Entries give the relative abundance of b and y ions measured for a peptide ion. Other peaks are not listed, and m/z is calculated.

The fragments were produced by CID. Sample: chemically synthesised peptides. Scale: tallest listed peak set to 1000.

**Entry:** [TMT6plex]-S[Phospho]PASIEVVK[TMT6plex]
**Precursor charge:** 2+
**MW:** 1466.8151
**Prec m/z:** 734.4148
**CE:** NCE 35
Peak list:
376.276,170 "y1";397.169,440 "b1";
475.344,130 "y2";536.334,30 "y8++";
565.258,90 "b3";574.413,140 "y3";
703.455,180 "y4";765.375,10 "b5";
816.539,160 "y5";894.417,80 "b6";
903.571,150 "y6";974.608,10 "y7";
993.486,60 "b7";1071.661,1000 "y8";
1092.554,80 "b8"

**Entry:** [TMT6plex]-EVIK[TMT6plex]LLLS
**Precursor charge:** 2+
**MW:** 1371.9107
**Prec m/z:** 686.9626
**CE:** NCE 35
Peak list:
359.213,60 "b1";458.281,60 "b2";
464.815,100 "b4++";507.860,40 "y7++";
521.357,230 "b5++";571.365,60 "b3";
577.899,1000 "b6++";634.441,890 "b7++";
802.560,40 "y5";915.644,50 "y6";
1014.712,50 "y7"

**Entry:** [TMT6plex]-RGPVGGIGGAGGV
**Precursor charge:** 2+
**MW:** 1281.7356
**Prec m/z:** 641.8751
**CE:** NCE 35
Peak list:
232.129,50 "y3";303.166,20 "y4";
360.188,30 "y5";377.232,90 "b6++";
386.271,180 "b1";417.209,60 "y6";
433.774,130 "b7++";443.293,60 "b2";
462.285,150 "b8++";490.796,540 "b9++";
526.314,920 "b10++";530.293,30 "y7";
554.825,1000 "b11++";583.336,660 "b12++";
587.315,20 "y8";696.435,80 "b5";
743.405,10 "y10";753.457,130 "b6";
840.457,70 "y11";866.541,190 "b7";
897.479,90 "y12";923.562,110 "b8";
980.584,100 "b9";1051.621,70 "b10";
1108.642,60 "b11";1165.664,30 "b12"

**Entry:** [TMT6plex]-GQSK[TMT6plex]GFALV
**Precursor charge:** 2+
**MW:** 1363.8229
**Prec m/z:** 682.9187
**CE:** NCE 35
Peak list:
287.192,20 "b1";415.250,30 "b2";
430.274,70 "b4++";458.784,70 "b5++";
502.282,20 "b3";532.319,310 "b6++";
567.837,1000 "b7++";624.379,640 "b8++";
863.555,20 "y6";950.587,40 "y7";
1078.646,10 "y8";1134.667,10 "b7"

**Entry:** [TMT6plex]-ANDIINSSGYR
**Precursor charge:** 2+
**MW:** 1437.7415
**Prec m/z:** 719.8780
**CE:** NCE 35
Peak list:
301.207,70 "b1";395.204,20 "y3";
415.250,80 "b2";482.236,40 "y4";
530.277,1000 "b3";569.268,60 "y5";
643.361,220 "b4";683.311,100 "y6";
756.445,200 "b5";796.395,130 "y7";
870.488,130 "b6";909.479,900 "y8";
957.520,70 "b7";1024.506,70 "y9";
1044.552,40 "b8";1101.574,90 "b9";
1138.549,130 "y10";1264.637,100 "b10"

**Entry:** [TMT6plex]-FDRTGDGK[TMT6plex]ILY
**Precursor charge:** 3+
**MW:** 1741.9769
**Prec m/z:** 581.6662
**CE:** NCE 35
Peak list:
295.165,30 "y2";324.687,81 "b3++";
375.211,20 "b4++";377.239,30 "b1";
403.722,40 "b5++";411.768,30 "y5++";
461.235,1000 "b6++";489.746,61 "b7++";
492.266,252 "b2";497.792,10 "y7++";
626.367,192 "y9++";648.367,20 "b3";
668.375,51 "b8++";683.880,51 "y10++";
724.917,30 "b9++";749.414,10 "b4";
765.507,61 "y4";781.459,30 "b10++";
806.436,10 "b5";822.529,748 "y5";
921.463,71 "b6";937.556,10 "y6";
994.577,30 "y7";1095.625,30 "y8"

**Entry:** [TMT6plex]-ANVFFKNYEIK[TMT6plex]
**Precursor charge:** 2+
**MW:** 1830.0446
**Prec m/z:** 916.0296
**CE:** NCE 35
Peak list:
301.207,40 "b1";376.276,1000 "y1";
468.779,10 "b6++";489.360,640 "y2";
514.319,20 "b3";525.800,30 "b7++";
607.332,20 "b8++";618.402,520 "y3";
659.374,50 "y8++";661.387,40 "b4";
671.853,70 "b9++";728.395,310 "b10++";
765.930,30 "y10++";781.466,20 "y4";
808.456,40 "b5";895.509,90 "y5";
1023.604,20 "y6";1050.593,20 "b7";
1170.672,30 "y7";1213.657,490 "b8";
1342.699,440 "b9";1455.783,550 "b10"

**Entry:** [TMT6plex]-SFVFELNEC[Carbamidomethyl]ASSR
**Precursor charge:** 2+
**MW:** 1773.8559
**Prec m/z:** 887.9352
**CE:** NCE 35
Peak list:
317.202,210 "b1";349.183,40 "y3";
412.172,20 "y7++";420.220,70 "y4";
464.271,420 "b2";563.339,600 "b3";
580.251,330 "y5";606.769,30 "y10++";
656.304,40 "y11++";709.293,160 "y6";
710.407,410 "b4";729.838,30 "y12++";
823.336,720 "y7";839.450,1000 "b5";
936.420,670 "y8";952.534,370 "b6";
1065.463,500 "y9";1066.577,330 "b7";
1195.620,390 "b8";1212.531,920 "y10";
1311.600,350 "y11";1355.650,90 "b9";
1426.687,100 "b10";1458.668,300 "y12";
1513.719,30 "b11";1600.751,130 "b12"

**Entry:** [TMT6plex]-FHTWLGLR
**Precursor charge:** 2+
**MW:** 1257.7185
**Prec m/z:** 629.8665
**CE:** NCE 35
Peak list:
229.658,40 "y4++";288.203,40 "y2";
345.224,80 "y3";377.239,510 "b1";
401.216,150 "b4++";441.751,120 "y7++";
457.758,80 "b5++";458.309,160 "y4";
486.269,590 "b6++";514.298,280 "b2";
542.811,100 "b7++";615.345,290 "b3";
644.388,210 "y5";745.436,470 "y6";
801.424,270 "b4";882.494,1000 "y7";
914.509,340 "b5";971.530,330 "b6";
1084.614,380 "b7"

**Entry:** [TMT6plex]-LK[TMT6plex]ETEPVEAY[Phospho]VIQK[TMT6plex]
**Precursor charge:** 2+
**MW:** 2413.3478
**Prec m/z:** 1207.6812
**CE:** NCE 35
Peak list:
343.254,10 "b1";376.276,140 "y1";
504.334,140 "y2";580.302,20 "y7++";
617.418,160 "y3";628.387,20 "b7++";
692.908,40 "b8++";700.512,200 "b2";
716.487,90 "y4";728.427,40 "b9++";
829.555,320 "b3";849.941,70 "b10++";
857.929,20 "y12++";899.476,50 "b11++";
930.602,210 "b4";956.018,60 "b12++";
959.516,70 "y5";1020.047,50 "b13++";
1030.554,230 "y6";1036.558,210 "y13++";
1059.645,1000 "b5";1156.698,30 "b6";
1255.766,240 "b7";1258.665,80 "y8";
1355.717,770 "y9";1384.809,270 "b8";
1455.846,100 "b9";1484.760,20 "y10";
1585.808,130 "y11";1698.876,70 "b10";
1714.850,30 "y12";1797.944,60 "b11";
1911.028,110 "b12"

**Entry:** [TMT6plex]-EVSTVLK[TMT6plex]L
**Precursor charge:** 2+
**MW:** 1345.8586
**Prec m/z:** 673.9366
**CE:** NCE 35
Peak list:
359.213,280 "b1";458.281,160 "b2";
489.360,160 "y2";545.313,100 "b3";
602.444,260 "y3";608.389,1000 "b7++";
646.361,120 "b4";701.512,120 "y4";
745.429,170 "b5";802.560,90 "y5";
858.513,140 "b6";889.592,280 "y6";
988.660,230 "y7"